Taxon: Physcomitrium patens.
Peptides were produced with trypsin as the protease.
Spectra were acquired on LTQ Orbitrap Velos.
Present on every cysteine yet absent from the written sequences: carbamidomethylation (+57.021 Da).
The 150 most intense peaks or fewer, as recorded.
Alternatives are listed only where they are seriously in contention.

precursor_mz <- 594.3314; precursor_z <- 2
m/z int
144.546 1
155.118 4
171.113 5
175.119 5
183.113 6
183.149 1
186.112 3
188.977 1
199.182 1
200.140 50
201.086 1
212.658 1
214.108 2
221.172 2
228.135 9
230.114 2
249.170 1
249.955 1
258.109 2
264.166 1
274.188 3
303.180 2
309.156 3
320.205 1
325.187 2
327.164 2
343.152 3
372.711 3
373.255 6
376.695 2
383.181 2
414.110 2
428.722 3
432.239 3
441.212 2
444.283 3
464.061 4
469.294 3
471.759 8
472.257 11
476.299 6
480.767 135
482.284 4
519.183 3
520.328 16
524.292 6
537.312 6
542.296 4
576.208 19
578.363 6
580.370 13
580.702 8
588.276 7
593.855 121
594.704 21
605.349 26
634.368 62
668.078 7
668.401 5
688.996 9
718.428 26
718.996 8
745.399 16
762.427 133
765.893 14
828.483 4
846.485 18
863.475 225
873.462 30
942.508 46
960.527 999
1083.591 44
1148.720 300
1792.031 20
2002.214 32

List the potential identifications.
NLPTQNFVVR (near certain)

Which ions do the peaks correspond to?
{"175.119": "y1", "274.188": "y2", "373.255": "y3", "520.328": "y4", "634.368": "y5", "762.427": "y6", "863.475": "y7", "432.239": "y7++", "960.527": "y8", "480.767": "y8++", "537.312": "y9++", "228.135": "b2", "325.187": "b3", "745.399": "y6-NH3", "942.508": "y8-H2O", "471.759": "y8-H2O++", "472.257": "y8-NH3++", "200.140": "a2", "230.114": "internal TQ", "309.156": "internal PTQ-H2O", "327.164": "internal PTQ", "441.212": "internal PTQN", "588.276": "internal PTQNF"}

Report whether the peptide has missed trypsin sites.
No missed sites.

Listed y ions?
y1, y2, y3, y4, y5, y6, y7, y8 and y9.